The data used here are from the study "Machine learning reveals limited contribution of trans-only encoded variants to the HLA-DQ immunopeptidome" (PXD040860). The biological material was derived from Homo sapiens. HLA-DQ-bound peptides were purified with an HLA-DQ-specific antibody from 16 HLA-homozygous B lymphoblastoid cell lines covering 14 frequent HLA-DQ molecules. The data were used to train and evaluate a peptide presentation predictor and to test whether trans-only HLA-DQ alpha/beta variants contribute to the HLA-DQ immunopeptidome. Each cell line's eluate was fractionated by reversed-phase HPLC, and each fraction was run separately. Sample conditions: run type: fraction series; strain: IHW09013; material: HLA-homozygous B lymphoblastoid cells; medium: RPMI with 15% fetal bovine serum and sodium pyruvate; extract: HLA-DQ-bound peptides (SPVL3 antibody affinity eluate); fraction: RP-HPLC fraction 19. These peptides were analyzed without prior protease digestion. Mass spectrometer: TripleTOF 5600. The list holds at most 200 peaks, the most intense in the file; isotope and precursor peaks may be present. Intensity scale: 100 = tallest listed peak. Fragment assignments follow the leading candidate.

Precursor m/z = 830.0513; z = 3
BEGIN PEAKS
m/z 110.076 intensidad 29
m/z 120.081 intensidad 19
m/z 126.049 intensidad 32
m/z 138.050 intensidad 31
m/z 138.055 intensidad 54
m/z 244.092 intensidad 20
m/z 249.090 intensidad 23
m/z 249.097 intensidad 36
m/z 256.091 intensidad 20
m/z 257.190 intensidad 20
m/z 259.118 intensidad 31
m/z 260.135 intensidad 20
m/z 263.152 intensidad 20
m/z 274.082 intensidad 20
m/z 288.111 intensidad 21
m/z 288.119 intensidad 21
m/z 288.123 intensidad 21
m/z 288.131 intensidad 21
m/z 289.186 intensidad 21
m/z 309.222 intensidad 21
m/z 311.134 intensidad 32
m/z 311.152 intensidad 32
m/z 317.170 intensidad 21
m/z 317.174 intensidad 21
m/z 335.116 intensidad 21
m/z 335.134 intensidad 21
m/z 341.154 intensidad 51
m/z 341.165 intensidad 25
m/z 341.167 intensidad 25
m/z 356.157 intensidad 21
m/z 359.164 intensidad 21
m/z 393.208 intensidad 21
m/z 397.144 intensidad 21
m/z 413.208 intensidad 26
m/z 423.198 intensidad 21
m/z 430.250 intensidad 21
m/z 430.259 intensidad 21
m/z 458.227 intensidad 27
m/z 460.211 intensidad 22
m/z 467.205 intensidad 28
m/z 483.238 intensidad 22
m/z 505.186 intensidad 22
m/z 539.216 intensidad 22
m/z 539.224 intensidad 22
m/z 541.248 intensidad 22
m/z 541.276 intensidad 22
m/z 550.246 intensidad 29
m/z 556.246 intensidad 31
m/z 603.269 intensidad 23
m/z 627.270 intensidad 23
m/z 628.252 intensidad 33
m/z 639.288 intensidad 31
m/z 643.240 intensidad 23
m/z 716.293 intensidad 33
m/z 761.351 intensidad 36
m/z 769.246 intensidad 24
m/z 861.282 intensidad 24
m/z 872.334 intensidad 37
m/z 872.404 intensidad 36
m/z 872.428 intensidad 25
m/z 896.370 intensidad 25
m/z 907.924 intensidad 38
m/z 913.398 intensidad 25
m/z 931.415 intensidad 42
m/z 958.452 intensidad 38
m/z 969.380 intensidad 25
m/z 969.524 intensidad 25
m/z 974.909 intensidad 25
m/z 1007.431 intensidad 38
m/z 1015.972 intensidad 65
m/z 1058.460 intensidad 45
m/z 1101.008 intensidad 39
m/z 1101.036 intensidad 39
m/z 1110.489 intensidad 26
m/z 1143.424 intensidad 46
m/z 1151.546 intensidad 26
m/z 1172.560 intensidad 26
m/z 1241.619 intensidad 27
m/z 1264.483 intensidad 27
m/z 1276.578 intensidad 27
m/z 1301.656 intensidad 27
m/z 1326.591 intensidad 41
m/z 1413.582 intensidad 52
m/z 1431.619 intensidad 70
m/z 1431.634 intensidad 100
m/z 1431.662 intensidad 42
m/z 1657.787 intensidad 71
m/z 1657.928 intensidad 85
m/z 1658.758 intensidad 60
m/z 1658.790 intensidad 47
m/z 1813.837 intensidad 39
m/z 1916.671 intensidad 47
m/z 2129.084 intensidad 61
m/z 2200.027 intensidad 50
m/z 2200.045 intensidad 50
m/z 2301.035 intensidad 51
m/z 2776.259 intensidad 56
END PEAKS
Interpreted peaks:
* 356.157 = y3
* 872.334 = y8
* 1431.619 = y13
* 716.293 = y13++
* 872.404 = y16++
* 907.924 = y17++
* 958.452 = y18++
* 1015.972 = y19++
* 1101.008 = y21++
* 1151.546 = y22++
* 288.131 = b2
* 359.164 = b3
* 458.227 = b4
* 467.205 = y4-H2O
* 1326.591 = y12-H2O
* 1413.582 = y13-H2O
* 1007.431 = y19-NH3++
* 341.165 = b3-H2O
* 1058.460 = b20-NH3++
* 260.135 = a2
* 430.250 = a4
* 288.119 = internal DTA
Rank 1: WTAVDTAAQISEQKSNDASEAEH
Conf.: 90%
Other candidates: -
Modifications: none
Elemental formula: C103H158N30O42
Precursor error: +6.9 ppm
Protein match: HLA class I histocompatibility antigen, alpha chain E (HLA-E, P13747)
Position in protein: 154-176
Protein's organism: Homo sapiens